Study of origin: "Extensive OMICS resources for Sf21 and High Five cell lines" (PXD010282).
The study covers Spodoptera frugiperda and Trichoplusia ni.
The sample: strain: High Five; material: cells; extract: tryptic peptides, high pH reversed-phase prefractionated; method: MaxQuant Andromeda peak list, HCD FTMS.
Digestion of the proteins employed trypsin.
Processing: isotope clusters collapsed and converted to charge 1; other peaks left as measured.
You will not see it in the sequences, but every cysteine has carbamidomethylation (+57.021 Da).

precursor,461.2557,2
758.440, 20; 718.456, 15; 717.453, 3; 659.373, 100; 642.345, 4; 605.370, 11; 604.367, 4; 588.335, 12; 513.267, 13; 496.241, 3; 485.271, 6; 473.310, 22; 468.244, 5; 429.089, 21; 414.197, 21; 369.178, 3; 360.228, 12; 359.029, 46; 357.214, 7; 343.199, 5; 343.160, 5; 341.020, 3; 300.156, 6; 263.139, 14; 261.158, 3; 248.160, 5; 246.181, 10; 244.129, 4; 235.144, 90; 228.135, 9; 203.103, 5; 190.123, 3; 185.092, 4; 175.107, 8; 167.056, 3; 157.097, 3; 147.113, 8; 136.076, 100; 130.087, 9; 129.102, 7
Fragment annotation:
ion	m/z
y1 +K	147.113
y2 +V	246.181
y3 +N	360.228
y4 +I	473.310
y5 +D	588.335
y6 +A	659.373
y7 +V	758.440
b2 +YV	263.139
y1-H2O	129.102
y1-NH3	130.087
y3-NH3	343.199
y6-NH3	642.345
a2	235.144
int(IN)	228.135
int(ADI)	300.156
int(DIN)	343.160
int(ADIN)	414.197
imm. Y	136.076
Proposed sequence: YVADINVK
How sure: about even
Runners-up: YVADLNVK - about even